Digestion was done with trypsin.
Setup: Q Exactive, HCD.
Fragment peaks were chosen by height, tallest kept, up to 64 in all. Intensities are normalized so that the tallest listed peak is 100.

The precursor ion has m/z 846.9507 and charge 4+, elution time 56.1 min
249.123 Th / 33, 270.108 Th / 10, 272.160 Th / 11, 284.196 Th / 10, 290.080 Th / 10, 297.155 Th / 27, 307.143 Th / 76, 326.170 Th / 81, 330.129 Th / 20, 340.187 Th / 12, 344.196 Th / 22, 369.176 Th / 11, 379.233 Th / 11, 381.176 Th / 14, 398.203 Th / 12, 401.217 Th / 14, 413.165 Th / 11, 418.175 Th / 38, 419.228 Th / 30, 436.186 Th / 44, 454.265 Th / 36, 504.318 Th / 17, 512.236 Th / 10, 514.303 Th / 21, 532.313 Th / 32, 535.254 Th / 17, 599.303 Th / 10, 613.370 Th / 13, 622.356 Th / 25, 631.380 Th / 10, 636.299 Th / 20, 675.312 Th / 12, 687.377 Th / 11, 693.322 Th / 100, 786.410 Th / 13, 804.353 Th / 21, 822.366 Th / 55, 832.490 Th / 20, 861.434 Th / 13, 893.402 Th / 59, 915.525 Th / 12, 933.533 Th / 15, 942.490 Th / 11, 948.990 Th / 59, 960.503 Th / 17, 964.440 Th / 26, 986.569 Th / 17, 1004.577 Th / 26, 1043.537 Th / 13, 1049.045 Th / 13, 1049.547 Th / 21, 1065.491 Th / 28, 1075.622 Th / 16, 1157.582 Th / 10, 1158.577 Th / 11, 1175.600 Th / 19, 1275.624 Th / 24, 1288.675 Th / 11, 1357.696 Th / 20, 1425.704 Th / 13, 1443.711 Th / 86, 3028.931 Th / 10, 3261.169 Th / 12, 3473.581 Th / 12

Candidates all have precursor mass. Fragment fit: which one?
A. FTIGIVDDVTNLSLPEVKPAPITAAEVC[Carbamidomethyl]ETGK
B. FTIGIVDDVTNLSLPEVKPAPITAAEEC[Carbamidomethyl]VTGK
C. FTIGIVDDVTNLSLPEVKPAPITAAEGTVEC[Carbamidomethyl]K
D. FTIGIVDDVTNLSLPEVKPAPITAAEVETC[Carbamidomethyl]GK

FTIGIVDDVTNLSLPEVKPAPITAAEGTVEC[Carbamidomethyl]K, candidate C.

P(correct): 99%
Fragment annotation:
m/z 307.143: y2
m/z 436.186: y3
m/z 535.254: y4
m/z 636.299: y5
m/z 693.322: y6
m/z 822.366: y7
m/z 893.402: y8
m/z 964.440: y9
m/z 1065.491: y10
m/z 1275.624: y12
m/z 1443.711: y14
m/z 786.410: y15^2+
m/z 948.990: y18^2+
m/z 1049.045: y20^2+
m/z 249.123: b2
m/z 419.228: b4
m/z 532.313: b5
m/z 631.380: b6
m/z 861.434: b8
m/z 960.503: b9
m/z 1175.600: b11
m/z 1288.675: b12
m/z 418.175: y3-H2O
m/z 675.312: y6-H2O
m/z 804.353: y7-H2O
m/z 1425.704: y14-H2O
m/z 344.196: b3-H2O
m/z 401.217: b4-H2O
m/z 514.303: b5-H2O
m/z 613.370: b6-H2O
m/z 942.490: b9-H2O
m/z 1043.537: b10-H2O
m/z 1157.582: b11-H2O
m/z 1158.577: b11-NH3
m/z 1357.696: b13-H2O
m/z 504.318: a5
m/z 272.160: internal TIG
m/z 284.196: internal IGI
m/z 290.080: internal EC[Carbamidomethyl]
m/z 326.170: internal PEV
m/z 330.129: internal VDD
m/z 340.187: internal LPE
m/z 379.233: internal PAPI
m/z 454.265: internal PEVK
m/z 622.356: internal PEVKPA
m/z 1049.547: y20^2+ M+1